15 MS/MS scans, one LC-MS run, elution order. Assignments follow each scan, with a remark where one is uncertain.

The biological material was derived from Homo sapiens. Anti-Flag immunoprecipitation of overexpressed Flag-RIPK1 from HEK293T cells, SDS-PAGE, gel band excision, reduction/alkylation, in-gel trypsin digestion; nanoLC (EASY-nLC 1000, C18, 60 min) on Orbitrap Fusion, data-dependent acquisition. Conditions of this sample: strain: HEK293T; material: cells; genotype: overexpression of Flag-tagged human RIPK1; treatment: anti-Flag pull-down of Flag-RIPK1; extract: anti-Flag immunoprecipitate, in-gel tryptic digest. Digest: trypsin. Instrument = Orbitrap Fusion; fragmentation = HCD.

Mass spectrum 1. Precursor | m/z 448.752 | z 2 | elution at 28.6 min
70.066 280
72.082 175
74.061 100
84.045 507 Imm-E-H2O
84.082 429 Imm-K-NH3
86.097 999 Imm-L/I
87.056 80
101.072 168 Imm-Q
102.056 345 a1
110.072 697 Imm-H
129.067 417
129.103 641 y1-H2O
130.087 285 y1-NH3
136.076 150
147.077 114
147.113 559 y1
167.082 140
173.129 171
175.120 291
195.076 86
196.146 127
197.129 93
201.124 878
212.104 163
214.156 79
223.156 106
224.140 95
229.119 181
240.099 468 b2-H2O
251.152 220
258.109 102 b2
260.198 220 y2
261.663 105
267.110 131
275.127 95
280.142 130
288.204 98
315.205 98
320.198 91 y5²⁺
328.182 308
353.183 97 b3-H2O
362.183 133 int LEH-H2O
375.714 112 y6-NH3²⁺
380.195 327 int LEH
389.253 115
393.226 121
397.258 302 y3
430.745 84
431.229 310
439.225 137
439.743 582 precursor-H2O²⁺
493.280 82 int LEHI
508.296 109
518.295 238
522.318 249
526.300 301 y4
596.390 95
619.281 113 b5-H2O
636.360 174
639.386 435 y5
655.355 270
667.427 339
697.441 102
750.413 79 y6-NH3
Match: EQLEHIK
Est. probability: 85%
Competing matches: QLHEITR - 10%
Molecular formula: C39H65N11O13 | Bonds covered: 5 of 6

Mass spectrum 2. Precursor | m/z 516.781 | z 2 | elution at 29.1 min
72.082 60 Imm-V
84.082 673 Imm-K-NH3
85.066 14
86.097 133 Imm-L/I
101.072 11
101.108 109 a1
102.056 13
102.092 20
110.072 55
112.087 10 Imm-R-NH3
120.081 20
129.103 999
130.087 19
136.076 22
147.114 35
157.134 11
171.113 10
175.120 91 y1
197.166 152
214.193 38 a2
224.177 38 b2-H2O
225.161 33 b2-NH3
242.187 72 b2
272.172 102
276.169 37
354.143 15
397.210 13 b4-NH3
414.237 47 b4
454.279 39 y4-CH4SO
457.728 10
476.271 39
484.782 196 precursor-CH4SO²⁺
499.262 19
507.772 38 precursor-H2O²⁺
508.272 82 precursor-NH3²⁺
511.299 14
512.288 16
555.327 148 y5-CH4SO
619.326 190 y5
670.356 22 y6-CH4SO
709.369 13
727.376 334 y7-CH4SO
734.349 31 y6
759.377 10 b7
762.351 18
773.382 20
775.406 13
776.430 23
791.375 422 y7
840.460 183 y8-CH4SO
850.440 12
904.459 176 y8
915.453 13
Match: KIGDTPM[Oxidation]VR
Est. probability: 99%
Molecular formula: C43H77N13O14S | Bonds covered: 6 of 8

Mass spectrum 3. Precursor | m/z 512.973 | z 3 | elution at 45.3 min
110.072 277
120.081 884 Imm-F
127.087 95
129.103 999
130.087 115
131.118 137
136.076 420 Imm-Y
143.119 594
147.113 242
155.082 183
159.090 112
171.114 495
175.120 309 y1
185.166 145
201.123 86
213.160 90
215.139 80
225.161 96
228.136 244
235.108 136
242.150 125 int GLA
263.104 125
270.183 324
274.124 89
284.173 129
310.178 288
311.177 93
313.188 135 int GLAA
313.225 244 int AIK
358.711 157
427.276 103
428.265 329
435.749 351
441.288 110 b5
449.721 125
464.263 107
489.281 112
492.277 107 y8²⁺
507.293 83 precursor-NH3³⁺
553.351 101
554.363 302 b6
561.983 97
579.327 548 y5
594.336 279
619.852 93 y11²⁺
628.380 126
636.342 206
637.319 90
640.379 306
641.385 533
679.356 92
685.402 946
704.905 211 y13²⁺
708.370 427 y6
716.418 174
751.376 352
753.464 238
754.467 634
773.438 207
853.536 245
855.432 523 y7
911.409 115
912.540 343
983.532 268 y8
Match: KGLAAIKFEGAIYR
Est. probability: 99%
Molecular formula: C72H117N19O18 | Bonds covered: 8 of 13
Probably mixed in: GLVLSGVLHK [z=2] - y1 147.11; b2 171.11; b3 270.18; y2 284.17; y5 553.35; y6 640.38; y7 753.46

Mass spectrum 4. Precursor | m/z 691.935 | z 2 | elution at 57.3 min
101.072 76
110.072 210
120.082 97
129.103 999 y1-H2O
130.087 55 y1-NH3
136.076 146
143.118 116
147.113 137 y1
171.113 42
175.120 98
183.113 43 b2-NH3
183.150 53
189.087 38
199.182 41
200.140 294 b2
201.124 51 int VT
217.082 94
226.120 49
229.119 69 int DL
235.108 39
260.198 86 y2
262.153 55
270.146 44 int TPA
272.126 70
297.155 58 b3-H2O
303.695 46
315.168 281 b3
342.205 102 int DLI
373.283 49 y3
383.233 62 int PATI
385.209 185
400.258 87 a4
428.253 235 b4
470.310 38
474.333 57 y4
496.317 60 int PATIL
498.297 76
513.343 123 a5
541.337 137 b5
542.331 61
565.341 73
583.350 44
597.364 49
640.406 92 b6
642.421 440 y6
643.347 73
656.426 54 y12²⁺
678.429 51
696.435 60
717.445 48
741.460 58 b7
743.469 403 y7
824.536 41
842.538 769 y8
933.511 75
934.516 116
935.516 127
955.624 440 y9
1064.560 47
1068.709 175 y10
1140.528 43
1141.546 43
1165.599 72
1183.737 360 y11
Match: AKDLIVTPATILK
Est. probability: 99%
Molecular formula: C64H115N15O18 | Bonds covered: 11 of 12

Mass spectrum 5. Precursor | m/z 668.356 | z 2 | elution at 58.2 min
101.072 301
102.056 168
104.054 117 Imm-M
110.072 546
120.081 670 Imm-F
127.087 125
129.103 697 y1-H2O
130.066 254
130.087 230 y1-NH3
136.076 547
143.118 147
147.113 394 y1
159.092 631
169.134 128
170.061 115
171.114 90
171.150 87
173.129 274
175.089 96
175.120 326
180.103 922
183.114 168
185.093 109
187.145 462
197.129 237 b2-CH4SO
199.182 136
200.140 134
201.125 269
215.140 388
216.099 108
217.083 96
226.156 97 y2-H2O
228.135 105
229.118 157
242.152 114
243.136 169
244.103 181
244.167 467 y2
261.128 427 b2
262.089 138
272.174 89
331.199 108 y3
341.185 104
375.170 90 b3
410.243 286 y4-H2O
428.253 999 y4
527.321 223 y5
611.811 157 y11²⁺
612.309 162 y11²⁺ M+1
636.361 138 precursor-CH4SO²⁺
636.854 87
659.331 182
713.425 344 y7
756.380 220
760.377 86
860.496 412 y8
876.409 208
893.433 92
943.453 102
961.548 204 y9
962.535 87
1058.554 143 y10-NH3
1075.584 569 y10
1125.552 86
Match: IM[Oxidation]NTFSVVPSPK
Est. probability: 99%
Molecular formula: C60H98N14O18S | Bonds covered: 10 of 11

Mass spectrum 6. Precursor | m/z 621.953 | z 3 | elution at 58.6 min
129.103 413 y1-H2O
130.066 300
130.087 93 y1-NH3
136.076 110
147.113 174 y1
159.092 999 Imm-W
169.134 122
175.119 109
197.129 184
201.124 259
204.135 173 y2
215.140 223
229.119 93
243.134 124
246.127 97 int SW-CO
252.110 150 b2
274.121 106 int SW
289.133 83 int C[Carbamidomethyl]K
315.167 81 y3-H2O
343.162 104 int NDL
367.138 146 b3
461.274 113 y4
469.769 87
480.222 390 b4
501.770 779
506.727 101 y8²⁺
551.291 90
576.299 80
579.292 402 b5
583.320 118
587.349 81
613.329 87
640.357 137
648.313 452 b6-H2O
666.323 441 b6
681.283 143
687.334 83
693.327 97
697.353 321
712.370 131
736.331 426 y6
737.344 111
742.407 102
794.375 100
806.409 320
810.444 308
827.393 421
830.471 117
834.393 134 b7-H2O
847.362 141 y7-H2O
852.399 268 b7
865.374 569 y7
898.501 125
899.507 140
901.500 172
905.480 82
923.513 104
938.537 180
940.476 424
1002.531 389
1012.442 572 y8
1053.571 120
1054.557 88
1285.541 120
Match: HNDLVSWFEDC[Carbamidomethyl]KEGK
Est. probability: 99%
Molecular formula: C81H118N22O27S | Bonds covered: 11 of 14
Probably mixed in: DLKPENILLDEEGHIK [z=3] - b2 229.12; y5 583.32; b6 697.35; y6 712.37; b7 810.44; y7 827.39; y8 940.48

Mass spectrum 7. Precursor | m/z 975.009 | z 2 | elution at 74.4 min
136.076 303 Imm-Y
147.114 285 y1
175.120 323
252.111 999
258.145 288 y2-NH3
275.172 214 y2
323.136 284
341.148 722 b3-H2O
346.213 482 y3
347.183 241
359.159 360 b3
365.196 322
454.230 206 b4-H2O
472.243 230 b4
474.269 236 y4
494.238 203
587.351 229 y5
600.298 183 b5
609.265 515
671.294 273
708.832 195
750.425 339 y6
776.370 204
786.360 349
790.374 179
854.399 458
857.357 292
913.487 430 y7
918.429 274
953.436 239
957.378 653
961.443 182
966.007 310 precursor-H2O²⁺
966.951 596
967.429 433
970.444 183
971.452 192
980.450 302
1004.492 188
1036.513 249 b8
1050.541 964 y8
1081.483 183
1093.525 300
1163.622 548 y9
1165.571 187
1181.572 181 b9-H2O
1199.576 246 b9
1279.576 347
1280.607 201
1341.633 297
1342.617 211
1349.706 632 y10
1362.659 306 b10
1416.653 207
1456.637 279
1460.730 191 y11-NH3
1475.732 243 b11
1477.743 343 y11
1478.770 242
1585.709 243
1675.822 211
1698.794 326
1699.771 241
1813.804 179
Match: ETQLQWLHYYLQAQK
Est. probability: 99%
Molecular formula: C91H133N23O25 | Bonds covered: 12 of 14

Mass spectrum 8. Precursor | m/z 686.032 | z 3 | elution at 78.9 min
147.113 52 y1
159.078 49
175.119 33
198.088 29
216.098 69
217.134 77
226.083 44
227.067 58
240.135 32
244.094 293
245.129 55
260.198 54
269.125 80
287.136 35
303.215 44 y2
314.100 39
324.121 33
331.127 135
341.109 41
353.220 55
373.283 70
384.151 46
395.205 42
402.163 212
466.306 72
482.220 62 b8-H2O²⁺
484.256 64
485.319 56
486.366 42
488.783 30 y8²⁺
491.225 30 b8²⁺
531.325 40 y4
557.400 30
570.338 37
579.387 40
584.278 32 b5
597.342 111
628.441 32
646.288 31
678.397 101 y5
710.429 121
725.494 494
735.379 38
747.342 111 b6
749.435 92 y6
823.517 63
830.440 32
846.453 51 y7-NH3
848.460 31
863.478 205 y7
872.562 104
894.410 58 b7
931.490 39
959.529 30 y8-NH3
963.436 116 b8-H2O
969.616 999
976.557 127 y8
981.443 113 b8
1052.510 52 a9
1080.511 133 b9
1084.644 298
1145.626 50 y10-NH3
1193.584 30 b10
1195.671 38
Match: RQPDSYFSVLNAFIDRK
Est. probability: 99%
Molecular formula: C93H142N26O27 | Bonds covered: 11 of 16

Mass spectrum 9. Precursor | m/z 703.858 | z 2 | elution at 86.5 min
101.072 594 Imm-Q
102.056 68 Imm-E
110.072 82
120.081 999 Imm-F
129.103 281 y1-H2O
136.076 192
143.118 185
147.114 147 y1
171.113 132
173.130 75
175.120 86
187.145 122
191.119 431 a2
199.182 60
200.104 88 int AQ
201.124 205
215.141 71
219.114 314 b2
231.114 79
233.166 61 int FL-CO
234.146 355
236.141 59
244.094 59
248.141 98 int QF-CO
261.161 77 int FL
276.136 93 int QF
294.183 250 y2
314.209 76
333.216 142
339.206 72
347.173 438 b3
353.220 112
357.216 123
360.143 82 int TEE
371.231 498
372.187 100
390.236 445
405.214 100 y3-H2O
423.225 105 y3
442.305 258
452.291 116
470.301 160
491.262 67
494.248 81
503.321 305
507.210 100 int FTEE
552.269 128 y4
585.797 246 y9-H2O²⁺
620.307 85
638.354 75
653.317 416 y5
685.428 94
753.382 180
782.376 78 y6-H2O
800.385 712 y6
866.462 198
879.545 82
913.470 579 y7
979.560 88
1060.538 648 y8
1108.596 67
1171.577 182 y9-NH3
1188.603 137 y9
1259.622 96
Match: FAQFLFTEEFK
Est. probability: 99%
Molecular formula: C70H95N13O18 | Bonds covered: 9 of 10

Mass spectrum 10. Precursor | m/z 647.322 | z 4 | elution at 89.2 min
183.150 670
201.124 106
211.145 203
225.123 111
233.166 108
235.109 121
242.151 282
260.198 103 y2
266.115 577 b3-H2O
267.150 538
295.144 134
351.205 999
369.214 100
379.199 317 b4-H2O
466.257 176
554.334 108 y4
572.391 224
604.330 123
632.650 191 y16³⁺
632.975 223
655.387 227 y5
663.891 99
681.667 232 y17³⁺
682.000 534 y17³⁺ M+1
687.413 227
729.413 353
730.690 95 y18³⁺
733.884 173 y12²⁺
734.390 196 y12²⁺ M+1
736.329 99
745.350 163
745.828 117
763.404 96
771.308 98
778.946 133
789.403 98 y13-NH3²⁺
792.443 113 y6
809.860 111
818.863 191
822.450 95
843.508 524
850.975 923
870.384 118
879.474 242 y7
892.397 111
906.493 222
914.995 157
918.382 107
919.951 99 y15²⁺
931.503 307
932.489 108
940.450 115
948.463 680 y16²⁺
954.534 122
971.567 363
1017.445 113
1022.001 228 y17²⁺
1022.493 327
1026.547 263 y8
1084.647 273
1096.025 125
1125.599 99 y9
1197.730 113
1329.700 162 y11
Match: EGPIFFGDEQHGFVFSHTFFIK
Est. probability: 99%
Molecular formula: C126H168N28O32 | Bonds covered: 13 of 21

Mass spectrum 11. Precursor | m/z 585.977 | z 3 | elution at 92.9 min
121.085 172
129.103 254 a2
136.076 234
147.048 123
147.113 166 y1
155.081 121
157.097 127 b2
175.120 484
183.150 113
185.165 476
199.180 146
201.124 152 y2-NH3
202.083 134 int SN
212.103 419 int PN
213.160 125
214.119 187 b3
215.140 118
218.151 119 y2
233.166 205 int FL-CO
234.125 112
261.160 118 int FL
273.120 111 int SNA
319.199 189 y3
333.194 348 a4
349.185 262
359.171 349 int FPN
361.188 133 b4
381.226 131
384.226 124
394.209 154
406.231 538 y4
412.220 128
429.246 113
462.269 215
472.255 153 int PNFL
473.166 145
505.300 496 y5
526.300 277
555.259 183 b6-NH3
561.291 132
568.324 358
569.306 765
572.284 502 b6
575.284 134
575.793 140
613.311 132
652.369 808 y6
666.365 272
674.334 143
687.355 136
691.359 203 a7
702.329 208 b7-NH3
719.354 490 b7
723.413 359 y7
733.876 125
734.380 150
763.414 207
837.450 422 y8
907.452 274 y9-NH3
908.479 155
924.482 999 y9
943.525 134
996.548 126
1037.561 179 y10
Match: VGGFPNFLSNAFVSTAK
Est. probability: 99%
Molecular formula: C82H122N20O23 | Bonds covered: 14 of 16

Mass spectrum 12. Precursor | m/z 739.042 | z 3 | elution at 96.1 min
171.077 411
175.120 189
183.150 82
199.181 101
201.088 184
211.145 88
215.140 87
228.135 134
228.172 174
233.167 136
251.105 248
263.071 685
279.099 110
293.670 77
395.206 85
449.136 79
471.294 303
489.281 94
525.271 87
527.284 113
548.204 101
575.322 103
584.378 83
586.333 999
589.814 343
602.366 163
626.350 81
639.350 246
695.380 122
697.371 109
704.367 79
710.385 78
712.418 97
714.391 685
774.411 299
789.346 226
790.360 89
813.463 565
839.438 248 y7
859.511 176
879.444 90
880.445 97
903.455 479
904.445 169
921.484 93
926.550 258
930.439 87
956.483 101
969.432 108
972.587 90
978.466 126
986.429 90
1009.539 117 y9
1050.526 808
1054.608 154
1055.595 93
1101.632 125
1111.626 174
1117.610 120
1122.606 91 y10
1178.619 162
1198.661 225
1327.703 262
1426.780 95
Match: VM[Oxidation]LPGQC[Carbamidomethyl]QYLGLPVADYFK
Est. probability: 60%
Competing matches: DYYAHKVKSLMASLTNMSR - 5%; something else - 35%
Probably mixed in: AEVKFEGDTLVNR [z=2] - y1 175.12; b2 201.09; b5 575.32; y5 602.37; y7 774.41; y8 903.46; y9 1050.53; y10 1178.62

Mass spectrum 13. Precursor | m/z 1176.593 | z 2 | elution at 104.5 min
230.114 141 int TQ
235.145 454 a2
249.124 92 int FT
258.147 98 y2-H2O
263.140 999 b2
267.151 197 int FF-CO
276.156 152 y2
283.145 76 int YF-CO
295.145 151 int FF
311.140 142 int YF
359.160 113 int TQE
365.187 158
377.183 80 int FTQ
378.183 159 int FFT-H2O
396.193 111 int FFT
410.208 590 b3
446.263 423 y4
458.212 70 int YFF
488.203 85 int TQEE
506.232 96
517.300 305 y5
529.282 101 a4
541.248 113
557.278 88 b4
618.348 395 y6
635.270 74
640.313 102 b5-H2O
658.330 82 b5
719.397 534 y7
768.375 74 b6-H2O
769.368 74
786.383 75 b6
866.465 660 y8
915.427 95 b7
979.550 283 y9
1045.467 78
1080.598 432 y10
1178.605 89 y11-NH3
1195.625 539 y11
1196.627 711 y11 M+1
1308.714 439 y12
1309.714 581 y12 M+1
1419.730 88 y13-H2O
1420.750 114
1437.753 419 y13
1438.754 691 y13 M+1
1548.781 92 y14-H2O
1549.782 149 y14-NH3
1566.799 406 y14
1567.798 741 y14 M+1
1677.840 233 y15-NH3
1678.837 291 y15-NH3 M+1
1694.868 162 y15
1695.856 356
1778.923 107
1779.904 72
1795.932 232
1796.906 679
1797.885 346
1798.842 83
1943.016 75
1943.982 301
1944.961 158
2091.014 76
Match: VYFFTQEELDTLFTTAGLEK
Est. probability: 99%
Molecular formula: C110H162N22O35 | Bonds covered: 16 of 19

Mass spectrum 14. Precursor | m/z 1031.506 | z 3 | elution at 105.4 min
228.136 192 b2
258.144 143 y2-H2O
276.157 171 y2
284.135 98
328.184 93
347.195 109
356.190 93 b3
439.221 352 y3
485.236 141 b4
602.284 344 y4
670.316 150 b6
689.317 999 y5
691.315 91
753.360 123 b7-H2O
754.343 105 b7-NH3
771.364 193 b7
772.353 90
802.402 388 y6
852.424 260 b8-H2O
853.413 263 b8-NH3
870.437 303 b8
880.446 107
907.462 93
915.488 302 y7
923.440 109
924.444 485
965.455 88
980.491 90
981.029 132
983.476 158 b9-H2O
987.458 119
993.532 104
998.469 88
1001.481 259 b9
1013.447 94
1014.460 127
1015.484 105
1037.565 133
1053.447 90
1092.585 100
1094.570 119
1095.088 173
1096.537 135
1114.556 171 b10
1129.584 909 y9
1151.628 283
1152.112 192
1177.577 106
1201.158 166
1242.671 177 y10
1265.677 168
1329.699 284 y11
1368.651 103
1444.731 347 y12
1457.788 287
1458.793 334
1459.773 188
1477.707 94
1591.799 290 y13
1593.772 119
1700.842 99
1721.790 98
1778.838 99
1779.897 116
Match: VQQEGQTVMLGNSEFDSLVDLISYYEK
Est. probability: 99%
Molecular formula: C136H210N32O48S | Bonds covered: 19 of 26

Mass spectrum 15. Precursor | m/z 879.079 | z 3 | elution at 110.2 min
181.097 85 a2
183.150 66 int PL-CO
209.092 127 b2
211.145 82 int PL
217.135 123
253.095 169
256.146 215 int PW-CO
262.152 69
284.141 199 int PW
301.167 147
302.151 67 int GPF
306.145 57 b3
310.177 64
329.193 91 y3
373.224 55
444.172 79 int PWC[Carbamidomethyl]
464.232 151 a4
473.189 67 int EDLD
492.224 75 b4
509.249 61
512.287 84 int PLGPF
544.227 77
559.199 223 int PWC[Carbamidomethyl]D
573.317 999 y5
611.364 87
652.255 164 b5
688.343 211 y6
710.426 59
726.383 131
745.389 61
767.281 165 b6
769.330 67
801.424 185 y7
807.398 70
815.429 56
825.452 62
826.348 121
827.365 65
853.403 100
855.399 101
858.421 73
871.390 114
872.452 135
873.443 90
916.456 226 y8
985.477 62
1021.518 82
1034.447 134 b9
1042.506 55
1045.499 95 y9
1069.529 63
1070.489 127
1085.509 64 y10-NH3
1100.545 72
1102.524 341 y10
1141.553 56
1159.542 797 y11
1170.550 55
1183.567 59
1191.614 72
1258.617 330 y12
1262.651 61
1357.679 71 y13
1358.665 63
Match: [Gln->pyro-Glu]-QPPWC[Carbamidomethyl]DPLGPFVVGGEDLDPFGPR
Est. probability: 90%
Molecular formula: C122H171N29O35S | Bonds covered: 16 of 23